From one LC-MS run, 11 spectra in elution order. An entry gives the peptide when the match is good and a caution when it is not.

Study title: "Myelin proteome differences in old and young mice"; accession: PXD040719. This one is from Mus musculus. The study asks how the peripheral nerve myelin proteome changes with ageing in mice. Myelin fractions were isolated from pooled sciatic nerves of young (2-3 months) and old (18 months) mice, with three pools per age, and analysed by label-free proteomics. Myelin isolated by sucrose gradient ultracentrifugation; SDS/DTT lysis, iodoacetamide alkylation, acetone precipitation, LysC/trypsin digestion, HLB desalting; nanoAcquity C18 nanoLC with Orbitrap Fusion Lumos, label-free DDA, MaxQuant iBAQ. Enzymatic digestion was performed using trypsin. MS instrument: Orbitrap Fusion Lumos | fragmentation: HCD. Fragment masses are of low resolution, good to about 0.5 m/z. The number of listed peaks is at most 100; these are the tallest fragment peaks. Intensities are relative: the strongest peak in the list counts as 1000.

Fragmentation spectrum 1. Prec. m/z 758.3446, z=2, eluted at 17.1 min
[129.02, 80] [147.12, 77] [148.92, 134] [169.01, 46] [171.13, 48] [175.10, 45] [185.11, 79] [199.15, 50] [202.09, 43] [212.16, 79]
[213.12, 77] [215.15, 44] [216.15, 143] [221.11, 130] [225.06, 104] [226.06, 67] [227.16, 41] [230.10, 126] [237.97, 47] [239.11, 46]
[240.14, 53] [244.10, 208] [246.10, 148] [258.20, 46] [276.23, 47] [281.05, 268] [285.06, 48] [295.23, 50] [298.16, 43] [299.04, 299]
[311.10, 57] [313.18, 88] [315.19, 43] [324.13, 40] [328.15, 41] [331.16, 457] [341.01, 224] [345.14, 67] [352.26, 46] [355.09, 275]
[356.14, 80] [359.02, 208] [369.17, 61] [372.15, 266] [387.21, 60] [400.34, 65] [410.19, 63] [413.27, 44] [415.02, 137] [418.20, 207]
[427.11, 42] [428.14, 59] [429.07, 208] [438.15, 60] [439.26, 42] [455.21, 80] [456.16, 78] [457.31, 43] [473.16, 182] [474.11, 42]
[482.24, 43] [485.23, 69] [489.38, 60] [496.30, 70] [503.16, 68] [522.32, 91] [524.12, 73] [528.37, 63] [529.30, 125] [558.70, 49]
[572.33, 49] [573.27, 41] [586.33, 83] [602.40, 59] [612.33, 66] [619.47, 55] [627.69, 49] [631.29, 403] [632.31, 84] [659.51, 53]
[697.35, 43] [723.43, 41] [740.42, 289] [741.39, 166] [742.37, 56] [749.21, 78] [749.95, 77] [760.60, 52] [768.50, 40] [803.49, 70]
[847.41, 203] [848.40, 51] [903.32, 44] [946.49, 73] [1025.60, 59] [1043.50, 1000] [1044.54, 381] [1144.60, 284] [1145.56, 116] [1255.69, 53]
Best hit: NEQTPVSEPEEEK
Confidence: 0.99
Next best: none
Fragment matches:
y1: 147.12
y2: 276.23
y5: 631.29
y7: 847.41
y8: 946.49
y9: 1043.50
y9++: 522.32
y10: 1144.60
b2: 244.10
b3: 372.15
b4: 473.16
y2-H2O: 258.20
y3-H2O: 387.21
b3-NH3: 355.09
b4-H2O: 455.21
a2: 216.15
b3-NH3 M+1: 356.14
b4 M+1: 474.11
y5 M+1: 632.31
y7 M+1: 848.40
y9 M+1: 1044.54
y10 M+1: 1145.56

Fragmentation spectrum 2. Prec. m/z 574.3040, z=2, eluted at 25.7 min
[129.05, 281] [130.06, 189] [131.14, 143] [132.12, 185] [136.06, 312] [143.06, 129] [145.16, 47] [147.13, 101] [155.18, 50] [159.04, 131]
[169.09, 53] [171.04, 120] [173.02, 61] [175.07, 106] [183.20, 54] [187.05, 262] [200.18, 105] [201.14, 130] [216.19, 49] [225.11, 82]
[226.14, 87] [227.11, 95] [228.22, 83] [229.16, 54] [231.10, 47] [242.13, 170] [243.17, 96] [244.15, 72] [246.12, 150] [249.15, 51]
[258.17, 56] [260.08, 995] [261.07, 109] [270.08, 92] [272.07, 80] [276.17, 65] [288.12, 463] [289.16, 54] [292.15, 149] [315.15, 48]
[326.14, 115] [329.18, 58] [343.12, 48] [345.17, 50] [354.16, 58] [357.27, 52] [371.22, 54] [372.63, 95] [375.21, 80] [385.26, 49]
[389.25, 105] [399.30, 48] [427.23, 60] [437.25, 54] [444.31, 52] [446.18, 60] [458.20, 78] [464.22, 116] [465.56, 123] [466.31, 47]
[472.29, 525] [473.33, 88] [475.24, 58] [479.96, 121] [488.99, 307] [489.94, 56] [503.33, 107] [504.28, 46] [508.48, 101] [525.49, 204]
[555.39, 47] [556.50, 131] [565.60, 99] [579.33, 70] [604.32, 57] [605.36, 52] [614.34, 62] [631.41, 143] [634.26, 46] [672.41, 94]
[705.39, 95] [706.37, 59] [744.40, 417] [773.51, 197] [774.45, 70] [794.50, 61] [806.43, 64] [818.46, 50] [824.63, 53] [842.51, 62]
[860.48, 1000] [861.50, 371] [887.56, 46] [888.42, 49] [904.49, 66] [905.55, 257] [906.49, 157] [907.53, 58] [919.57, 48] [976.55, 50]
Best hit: TWSTVTPEVK
Confidence: 0.90
Next best: none
Fragment matches:
y1: 147.13
y2: 246.12
y4: 472.29
y6: 672.41
y7: 773.51
y8: 860.48
b2: 288.12
y1-H2O: 129.05
y5-H2O: 555.39
y8-H2O: 842.51
b2-H2O: 270.08
b4-H2O: 458.20
a2: 260.08
b3 or y3: 375.21
prec-H2O++: 565.60
imm. W: 159.04
y4 M+1: 473.33
y7 M+1: 774.45
y8 M+1: 861.50

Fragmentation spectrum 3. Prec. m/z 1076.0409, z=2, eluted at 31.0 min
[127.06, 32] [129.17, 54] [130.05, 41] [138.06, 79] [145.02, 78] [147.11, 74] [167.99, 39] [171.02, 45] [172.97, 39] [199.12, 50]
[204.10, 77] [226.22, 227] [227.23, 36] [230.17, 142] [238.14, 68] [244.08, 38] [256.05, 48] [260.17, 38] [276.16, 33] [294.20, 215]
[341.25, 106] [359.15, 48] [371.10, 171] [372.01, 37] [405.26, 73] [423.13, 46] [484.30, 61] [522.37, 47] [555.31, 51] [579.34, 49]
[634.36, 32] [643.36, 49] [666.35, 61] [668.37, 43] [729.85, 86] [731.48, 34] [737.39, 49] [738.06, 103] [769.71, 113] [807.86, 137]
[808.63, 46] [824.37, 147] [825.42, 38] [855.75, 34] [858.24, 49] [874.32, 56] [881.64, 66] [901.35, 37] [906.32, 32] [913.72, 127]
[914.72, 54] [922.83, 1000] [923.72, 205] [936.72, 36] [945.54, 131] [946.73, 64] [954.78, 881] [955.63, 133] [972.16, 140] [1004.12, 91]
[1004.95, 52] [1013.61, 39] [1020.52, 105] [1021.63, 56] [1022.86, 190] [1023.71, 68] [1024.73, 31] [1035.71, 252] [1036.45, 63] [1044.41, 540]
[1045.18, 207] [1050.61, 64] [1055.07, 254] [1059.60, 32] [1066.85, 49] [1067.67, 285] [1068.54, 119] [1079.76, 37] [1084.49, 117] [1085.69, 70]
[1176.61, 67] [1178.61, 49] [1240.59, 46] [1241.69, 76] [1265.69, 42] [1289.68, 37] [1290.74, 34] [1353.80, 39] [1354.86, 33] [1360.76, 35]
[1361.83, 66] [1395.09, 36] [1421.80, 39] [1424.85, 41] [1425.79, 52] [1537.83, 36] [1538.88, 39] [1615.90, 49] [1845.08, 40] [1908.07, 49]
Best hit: [Carbamyl]-TVPTGDLALRPGTVSGYEM[Oxidation]K
Confidence: 0.90
Next best: none
Fragment matches:
y1: 147.11
y2: 294.20
y3: 423.13
y5: 643.36
y10: 1084.49
y11: 1240.59
y12: 1353.80
y13: 1424.85
y14++: 769.71
y18: 1908.07
y18++: 954.78
y19++: 1004.12
b1: 145.02
b2: 244.08
b3: 341.25
b14: 1421.80
y1-H2O: 129.17
y2-H2O: 276.16
y3-H2O: 405.26
y18-H2O++: 945.54
b2-H2O: 226.22
b10-NH3: 1050.61
y12 M+1: 1354.86

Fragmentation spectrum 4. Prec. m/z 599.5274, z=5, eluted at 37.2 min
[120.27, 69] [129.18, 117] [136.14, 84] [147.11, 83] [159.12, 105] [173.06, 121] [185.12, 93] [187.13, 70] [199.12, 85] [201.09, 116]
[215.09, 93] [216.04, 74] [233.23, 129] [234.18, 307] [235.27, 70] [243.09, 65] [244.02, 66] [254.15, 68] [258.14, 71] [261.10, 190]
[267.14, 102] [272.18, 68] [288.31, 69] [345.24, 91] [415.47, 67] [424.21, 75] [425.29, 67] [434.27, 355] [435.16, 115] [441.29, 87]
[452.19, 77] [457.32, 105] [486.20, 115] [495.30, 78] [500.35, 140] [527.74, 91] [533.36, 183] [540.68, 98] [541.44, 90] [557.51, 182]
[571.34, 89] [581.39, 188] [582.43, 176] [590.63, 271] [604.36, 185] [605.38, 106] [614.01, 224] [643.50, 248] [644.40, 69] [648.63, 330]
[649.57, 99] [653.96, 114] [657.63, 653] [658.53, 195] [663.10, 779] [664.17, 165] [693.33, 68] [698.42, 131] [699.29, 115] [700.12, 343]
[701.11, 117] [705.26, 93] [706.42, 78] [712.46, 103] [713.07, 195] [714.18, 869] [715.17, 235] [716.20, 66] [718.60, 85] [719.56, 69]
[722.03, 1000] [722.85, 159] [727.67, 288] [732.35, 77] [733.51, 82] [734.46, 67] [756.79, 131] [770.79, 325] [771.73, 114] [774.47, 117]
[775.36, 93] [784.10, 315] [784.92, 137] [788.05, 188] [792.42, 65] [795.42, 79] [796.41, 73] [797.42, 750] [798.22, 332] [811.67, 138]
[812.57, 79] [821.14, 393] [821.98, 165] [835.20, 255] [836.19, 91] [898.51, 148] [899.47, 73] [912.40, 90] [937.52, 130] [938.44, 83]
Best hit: GPRLRMPTFGLSLLEPRPSGPEAVAESK picked at isotope +1
Confidence: 0.99
Next best: none
Fragment matches:
y1: 147.11
y2: 234.18
y4: 434.27
y5: 533.36
y6: 604.36
y7: 733.51
y13++: 663.10
y14++: 727.67
y15++: 784.10
b4: 424.21
b10++: 557.51
b11++: 614.01
b12++: 657.63
b13++: 714.18
b14++: 770.79
b15++: 835.20
b20+++: 722.03
b22+++: 797.42
b23+++: 821.14
y3-H2O: 345.24
b6-H2O: 693.33
imm. F: 120.27
y4 M+1: 435.16

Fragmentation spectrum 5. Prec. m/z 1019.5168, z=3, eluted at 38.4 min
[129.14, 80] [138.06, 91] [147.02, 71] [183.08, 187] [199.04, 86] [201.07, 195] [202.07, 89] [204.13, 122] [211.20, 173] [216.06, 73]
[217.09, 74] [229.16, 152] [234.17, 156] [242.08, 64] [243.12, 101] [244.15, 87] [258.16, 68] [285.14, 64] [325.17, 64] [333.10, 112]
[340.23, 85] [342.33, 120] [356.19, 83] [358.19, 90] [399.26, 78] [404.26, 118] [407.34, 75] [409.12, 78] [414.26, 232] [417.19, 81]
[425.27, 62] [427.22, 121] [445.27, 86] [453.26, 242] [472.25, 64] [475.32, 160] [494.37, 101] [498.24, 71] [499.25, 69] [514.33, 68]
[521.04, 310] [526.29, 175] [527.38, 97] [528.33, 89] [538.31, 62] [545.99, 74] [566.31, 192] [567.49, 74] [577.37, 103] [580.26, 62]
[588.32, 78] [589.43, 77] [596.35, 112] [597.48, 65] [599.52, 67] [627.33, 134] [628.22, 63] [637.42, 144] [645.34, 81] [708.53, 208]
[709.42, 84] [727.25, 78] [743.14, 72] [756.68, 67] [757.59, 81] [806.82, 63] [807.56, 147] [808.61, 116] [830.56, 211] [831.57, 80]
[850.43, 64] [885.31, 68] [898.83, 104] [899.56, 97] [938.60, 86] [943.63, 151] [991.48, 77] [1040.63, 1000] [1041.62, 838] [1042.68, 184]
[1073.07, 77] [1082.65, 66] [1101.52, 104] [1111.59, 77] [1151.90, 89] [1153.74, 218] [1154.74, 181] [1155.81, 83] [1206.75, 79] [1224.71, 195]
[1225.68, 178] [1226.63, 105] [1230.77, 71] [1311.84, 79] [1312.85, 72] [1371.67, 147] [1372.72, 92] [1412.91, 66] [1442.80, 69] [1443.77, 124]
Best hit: EVESVTPEHCIFASNTSALPINQIAAVSK picked at isotope +1
Confidence: 0.65
Next best: EVESVTPEHCIFASN[Deamidated]TSALPINQIAAVSK (prob. 0.15); something else (prob. 0.20)
Fragment matches, assuming the first:
y1: 147.02
y2: 234.17
y4: 404.26
y5: 475.32
y6: 588.32
y8: 830.56
y9: 943.63
y10: 1040.63
y10++: 521.04
y11: 1153.74
y11++: 577.37
y12: 1224.71
y13: 1311.84
y14: 1412.91
y16++: 807.56
b2: 229.16
b3: 358.19
b4: 445.27
b6: 645.34
b10: 1111.59
b12: 1371.67
b13: 1442.80
y1-H2O: 129.14
y2-NH3: 217.09
b2-H2O: 211.20
b3-H2O: 340.23
b4-H2O: 427.22
b5-H2O: 526.29
b6-H2O: 627.33
a2: 201.07
a4: 417.19
b6-H2O M+1: 628.22
y8 M+1: 831.57
y10 M+1: 1041.62
y11 M+1: 1154.74
y12 M+1: 1225.68
y13 M+1: 1312.85
b12 M+1: 1372.72

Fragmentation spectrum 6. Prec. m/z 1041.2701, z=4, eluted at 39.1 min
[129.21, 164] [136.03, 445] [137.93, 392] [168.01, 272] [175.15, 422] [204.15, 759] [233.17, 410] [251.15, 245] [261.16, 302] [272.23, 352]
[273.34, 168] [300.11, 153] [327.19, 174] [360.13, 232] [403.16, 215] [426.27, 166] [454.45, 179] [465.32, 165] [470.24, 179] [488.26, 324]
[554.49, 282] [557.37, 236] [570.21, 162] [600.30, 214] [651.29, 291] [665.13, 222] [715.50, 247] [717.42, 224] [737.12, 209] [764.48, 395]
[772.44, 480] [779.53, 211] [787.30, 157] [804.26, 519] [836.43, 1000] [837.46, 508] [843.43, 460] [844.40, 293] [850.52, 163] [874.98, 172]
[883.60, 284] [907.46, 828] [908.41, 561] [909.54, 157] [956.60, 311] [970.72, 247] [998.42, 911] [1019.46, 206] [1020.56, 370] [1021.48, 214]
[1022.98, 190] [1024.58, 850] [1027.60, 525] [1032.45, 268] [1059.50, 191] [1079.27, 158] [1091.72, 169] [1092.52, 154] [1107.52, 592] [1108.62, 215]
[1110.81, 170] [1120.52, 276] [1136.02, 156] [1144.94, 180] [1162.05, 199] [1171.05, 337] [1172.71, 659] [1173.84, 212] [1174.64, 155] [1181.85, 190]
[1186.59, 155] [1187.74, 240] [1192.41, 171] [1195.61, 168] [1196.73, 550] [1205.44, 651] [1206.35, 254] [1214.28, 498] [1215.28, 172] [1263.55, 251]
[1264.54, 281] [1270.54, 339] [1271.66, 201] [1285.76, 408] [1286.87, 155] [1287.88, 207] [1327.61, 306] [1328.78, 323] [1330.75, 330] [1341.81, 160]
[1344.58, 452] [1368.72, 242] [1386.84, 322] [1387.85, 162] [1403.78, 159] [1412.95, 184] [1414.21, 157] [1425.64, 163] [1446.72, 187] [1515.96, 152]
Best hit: VFIYHGSPTGIITKPTQVLEGTSPYFGYSIAGNM[Oxidation]DLDR picked at isotope +1
Confidence: 0.50
Next best: VFIYHGSPTGIITKPTQ[Deamidated]VLEGTSPYFGYSIAGNM[Oxidation]DLDR (prob. 0.35); something else (prob. 0.15)
Fragment matches, assuming the first:
y1: 175.15
y6: 779.53
y7: 836.43
y8: 907.46
y8++: 454.45
y9: 1020.56
y10: 1107.52
y10++: 554.49
y11: 1270.54
y12: 1327.61
b6: 717.42
b10: 1059.50
b11: 1172.71
b12: 1285.76
b13: 1386.84
b18++: 970.72
b20++: 1091.72
b22++: 1171.05
b23++: 1214.28
b25++: 1344.58
b8-H2O: 883.60
b13-H2O: 1368.72
y3 or b7++: 403.16
imm. Y: 136.03
y7 M+1: 837.46
y8 M+1: 908.41
y9 M+1: 1021.48
y10 M+1: 1108.62
b11 M+1: 1173.84
y11 M+1: 1271.66
b12 M+1: 1286.87
b13 M+1: 1387.85

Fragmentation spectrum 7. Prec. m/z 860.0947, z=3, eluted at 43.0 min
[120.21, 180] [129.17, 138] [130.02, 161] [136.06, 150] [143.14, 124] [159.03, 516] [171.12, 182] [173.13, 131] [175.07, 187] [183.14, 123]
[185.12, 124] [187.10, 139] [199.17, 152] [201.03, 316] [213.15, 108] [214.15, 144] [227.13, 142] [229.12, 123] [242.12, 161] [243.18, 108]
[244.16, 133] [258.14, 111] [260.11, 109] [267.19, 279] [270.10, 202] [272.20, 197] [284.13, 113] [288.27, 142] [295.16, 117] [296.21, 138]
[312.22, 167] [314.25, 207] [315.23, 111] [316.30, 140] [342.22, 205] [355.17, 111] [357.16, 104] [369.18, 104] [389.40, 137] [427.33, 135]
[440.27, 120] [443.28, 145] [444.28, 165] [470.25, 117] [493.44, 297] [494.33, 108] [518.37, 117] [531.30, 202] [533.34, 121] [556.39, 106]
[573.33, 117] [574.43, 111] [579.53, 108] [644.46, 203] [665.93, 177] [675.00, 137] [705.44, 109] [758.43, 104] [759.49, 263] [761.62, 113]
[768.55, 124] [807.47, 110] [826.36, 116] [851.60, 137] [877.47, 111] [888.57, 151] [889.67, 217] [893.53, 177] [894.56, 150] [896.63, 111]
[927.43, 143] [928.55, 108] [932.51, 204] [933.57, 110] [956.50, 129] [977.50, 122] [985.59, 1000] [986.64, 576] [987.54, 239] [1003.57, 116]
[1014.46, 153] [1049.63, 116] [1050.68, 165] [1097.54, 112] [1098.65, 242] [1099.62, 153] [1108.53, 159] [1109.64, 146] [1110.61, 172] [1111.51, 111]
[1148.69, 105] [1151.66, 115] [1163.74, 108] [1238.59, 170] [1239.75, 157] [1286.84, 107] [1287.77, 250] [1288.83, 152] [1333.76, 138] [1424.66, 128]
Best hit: QLFALSCAAEEQGMLPEDLSGVIR picked at isotope +1
Confidence: 0.98
Next best: none
Fragment matches:
y1: 175.07
y2: 288.27
y4: 444.28
y5: 531.30
y6: 644.46
y7: 759.49
y8: 888.57
y9: 985.59
y9++: 493.44
y10: 1098.65
b2: 242.12
b5: 573.33
b13++: 675.00
y4-NH3: 427.33
b4-NH3: 443.28
b5-NH3: 556.39
a2: 214.15
a9: 877.47
imm. F: 120.21
y9 M+1: 986.64
y10 M+1: 1099.62

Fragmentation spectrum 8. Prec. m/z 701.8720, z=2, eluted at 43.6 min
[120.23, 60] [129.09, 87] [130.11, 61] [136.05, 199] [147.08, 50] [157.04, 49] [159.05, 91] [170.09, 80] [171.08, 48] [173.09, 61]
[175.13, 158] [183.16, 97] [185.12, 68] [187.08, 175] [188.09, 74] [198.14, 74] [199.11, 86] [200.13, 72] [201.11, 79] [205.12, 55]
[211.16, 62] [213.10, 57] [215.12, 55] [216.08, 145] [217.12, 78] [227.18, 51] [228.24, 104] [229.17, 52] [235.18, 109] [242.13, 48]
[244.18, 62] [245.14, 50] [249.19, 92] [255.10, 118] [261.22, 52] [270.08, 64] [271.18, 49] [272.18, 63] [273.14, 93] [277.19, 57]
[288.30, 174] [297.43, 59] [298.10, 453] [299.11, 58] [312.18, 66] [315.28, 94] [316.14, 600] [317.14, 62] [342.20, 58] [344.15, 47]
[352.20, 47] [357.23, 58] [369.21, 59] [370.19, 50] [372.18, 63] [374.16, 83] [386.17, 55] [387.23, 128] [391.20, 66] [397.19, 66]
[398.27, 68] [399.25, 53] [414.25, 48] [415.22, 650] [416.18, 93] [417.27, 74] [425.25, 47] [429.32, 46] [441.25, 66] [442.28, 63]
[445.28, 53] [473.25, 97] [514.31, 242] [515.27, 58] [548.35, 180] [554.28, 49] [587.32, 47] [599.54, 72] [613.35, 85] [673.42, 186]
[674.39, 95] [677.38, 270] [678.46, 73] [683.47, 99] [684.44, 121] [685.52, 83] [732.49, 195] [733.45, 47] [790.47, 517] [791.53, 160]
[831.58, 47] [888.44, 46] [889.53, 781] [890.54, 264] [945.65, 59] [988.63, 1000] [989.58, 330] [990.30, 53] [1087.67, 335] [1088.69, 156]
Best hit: [Carbamyl]-GSQVVVIEMELR
Confidence: 0.85
Next best: something else (prob. 0.15)
Fragment matches:
y1: 175.13
y2: 288.30
y3: 417.27
y4: 548.35
y5: 677.38
y6: 790.47
y7: 889.53
y8: 988.63
y9: 1087.67
b3: 316.14
b4: 415.22
b5: 514.31
b6: 613.35
b2-H2O: 170.09
b3-H2O: 298.10
b4-H2O: 397.19
b4-NH3: 398.27
a4: 387.23
b4 M+1: 416.18
b5 M+1: 515.27
y5 M+1: 678.46
y6 M+1: 791.53
y7 M+1: 890.54
y8 M+1: 989.58
y9 M+1: 1088.69

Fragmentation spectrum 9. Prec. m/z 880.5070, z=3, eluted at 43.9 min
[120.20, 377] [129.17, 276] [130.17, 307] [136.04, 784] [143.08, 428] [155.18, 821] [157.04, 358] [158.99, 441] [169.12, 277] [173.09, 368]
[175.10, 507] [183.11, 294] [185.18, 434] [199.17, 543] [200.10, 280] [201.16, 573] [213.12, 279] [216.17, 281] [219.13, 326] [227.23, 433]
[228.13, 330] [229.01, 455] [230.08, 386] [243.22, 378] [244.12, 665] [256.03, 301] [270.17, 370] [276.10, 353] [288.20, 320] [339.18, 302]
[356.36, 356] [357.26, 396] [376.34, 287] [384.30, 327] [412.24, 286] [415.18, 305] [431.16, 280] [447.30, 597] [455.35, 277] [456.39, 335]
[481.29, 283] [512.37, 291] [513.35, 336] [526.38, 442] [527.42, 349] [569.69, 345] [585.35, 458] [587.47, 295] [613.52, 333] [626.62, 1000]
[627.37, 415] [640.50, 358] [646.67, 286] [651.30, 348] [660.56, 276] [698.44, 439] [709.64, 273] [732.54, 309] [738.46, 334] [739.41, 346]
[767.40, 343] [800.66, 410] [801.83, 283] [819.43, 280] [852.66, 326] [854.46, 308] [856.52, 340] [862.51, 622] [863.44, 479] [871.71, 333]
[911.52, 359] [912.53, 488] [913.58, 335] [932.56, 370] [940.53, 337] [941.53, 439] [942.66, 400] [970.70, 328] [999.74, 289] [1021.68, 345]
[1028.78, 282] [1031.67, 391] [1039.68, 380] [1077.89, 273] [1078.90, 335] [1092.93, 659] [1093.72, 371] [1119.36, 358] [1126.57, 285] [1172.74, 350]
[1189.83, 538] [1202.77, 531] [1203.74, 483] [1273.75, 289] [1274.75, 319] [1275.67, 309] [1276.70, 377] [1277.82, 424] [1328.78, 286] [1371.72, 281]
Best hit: RLAVSILTGINLLAYVSDLVYSTR picked at isotope +2
Confidence: 0.99
Next best: none
Fragment matches:
y1: 175.10
y2: 276.10
y4: 526.38
y6: 738.46
y8: 940.53
y9: 1039.68
y10: 1202.77
y11: 1273.75
y18++: 999.74
b2: 270.17
b6: 640.50
b9: 911.52
b9++: 456.39
b12++: 626.62
b14-H2O++: 709.64
a1: 129.17
imm. Y: 136.04
y10 M+1: 1203.74

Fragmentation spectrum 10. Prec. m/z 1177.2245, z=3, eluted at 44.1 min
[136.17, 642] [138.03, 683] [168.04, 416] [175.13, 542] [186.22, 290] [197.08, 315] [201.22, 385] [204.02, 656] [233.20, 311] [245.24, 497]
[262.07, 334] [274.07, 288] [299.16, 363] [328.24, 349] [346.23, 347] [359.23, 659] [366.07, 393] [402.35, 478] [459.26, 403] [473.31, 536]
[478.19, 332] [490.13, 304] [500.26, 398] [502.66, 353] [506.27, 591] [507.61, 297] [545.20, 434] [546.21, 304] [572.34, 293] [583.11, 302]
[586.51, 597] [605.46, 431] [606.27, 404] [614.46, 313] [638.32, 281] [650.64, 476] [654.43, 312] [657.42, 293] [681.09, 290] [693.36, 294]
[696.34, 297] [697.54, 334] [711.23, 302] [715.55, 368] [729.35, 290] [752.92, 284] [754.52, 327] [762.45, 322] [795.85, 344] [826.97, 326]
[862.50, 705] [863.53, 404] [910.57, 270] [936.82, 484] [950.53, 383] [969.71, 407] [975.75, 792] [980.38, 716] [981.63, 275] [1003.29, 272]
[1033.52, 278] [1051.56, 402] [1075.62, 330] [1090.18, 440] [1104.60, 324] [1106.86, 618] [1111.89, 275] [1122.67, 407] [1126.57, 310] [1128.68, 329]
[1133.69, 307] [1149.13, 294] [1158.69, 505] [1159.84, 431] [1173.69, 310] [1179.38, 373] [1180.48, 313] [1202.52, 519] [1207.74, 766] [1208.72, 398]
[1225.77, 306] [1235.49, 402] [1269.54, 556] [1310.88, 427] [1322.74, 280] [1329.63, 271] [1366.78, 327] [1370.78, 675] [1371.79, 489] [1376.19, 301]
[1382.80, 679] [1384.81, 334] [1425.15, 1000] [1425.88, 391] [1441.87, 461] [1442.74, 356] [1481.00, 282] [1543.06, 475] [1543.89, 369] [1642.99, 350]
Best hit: IPDDMSFSEAAAFPM[Oxidation]NFVTAYTMLFEIANLR picked at isotope +1
Confidence: 0.55
Next best: IPDDM[Oxidation]SFSEAAAFPMNFVTAYTMLFEIANLR picked at isotope +1 (prob. 0.20); IPDDMSFSEAAAFP[Oxidation]MNFVTAYTMLFEIANLR picked at isotope +1 (prob. 0.20)
Fragment matches, assuming the first:
y1: 175.13
y3: 402.35
y4: 473.31
y5: 586.51
y6: 715.55
y7: 862.50
y8: 975.75
y9: 1106.86
y10: 1207.74
y11: 1370.78
y12: 1441.87
y13: 1543.06
b5: 572.34
b12: 1235.49
b13: 1382.80
imm. Y: 136.17
y7 M+1: 863.53
y10 M+1: 1208.72
y11 M+1: 1371.79
y12 M+1: 1442.74
y13 M+1: 1543.89

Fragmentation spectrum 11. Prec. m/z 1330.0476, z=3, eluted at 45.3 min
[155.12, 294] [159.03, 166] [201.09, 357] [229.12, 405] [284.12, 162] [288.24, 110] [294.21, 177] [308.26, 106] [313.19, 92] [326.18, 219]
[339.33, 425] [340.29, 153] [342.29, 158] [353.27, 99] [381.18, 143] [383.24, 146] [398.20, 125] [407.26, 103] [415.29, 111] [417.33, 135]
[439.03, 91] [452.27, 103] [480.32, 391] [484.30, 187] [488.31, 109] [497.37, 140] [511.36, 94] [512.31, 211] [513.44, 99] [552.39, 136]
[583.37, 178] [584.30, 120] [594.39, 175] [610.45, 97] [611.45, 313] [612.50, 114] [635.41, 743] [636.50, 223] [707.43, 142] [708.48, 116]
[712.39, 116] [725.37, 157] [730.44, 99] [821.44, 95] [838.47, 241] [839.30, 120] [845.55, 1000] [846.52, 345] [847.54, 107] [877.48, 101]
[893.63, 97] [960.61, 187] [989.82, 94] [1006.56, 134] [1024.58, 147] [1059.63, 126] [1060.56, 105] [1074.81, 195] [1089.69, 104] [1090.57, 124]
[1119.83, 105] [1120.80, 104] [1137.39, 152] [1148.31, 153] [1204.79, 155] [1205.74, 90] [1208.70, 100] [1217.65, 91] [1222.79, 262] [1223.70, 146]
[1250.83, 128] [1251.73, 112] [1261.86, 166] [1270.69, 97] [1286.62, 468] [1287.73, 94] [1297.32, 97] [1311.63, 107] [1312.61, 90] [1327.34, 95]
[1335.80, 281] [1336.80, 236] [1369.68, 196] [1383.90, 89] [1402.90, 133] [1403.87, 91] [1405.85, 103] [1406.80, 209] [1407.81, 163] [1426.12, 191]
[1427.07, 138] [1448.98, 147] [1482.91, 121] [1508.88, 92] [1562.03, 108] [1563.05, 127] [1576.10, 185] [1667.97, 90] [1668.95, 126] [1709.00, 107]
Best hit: MPPWVNIWLLGSICLSMSLHFLILYVDPLPMIFK picked at isotope +1
Confidence: 0.99
Next best: none
Fragment matches:
y2: 294.21
y3: 407.26
y5: 635.41
y7: 845.55
y8: 960.61
y9: 1059.63
y10: 1222.79
y11: 1335.80
y12: 1448.98
y13: 1562.03
y14: 1709.00
y22++: 1297.32
y25++: 1426.12
b2: 229.12
b3: 326.18
b4: 512.31
b5: 611.45
b6: 725.37
b7: 838.47
b8: 1024.58
b10: 1250.83
y6-H2O: 730.44
b6-H2O: 707.43
b7-NH3: 821.44
b27-H2O++: 1563.05
b29-H2O++: 1667.97
a2: 201.09
a4: 484.30
a5: 583.37
b21-H2O++ or y10-H2O: 1204.79
imm. W: 159.03
b5 M+1: 612.50
y5 M+1: 636.50
b7 M+1: 839.30
y7 M+1: 846.52
y9 M+1: 1060.56
y10 M+1: 1223.70
b10 M+1: 1251.73
y11 M+1: 1336.80